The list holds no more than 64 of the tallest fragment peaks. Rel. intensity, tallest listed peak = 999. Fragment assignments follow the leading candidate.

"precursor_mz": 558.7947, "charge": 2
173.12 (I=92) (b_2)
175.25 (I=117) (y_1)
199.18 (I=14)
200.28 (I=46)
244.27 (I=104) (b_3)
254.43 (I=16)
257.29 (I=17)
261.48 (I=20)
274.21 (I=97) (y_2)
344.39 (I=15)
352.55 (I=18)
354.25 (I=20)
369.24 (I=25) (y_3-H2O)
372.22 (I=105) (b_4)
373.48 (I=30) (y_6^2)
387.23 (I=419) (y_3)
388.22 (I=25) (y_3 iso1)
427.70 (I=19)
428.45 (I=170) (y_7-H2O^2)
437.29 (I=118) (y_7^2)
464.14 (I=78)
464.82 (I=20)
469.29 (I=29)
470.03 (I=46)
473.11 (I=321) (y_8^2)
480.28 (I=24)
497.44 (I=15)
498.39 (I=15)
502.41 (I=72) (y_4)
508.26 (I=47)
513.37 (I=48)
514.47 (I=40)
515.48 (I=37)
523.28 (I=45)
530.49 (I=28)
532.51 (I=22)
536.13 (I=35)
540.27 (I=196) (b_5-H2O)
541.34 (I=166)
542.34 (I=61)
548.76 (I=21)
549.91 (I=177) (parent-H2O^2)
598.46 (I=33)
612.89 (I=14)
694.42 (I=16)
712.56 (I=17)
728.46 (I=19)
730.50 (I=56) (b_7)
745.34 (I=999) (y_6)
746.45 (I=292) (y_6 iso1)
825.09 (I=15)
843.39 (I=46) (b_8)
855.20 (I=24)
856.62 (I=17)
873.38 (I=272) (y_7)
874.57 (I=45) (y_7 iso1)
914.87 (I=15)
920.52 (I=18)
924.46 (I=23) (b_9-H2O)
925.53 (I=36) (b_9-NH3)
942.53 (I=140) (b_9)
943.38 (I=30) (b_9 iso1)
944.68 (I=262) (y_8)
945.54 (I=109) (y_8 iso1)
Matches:
1. TAAQWGDLVR	99%
PTMs: none
Calculated mass: 1115.5724 Da
Intensity explained: 79%
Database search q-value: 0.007
Order not fixed by the main ion series: T1-A2, W5-G6

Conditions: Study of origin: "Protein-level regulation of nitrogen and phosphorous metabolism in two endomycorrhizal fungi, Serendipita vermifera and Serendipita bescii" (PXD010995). The sample was obtained from Serendipita vermifera MAFF 305830. Experimental condition: method: 2D LC-MS/MS, LTQ Orbitrap. Proteolytic enzyme: trypsin. MS2 resolution: low (0.5 m/z tolerance).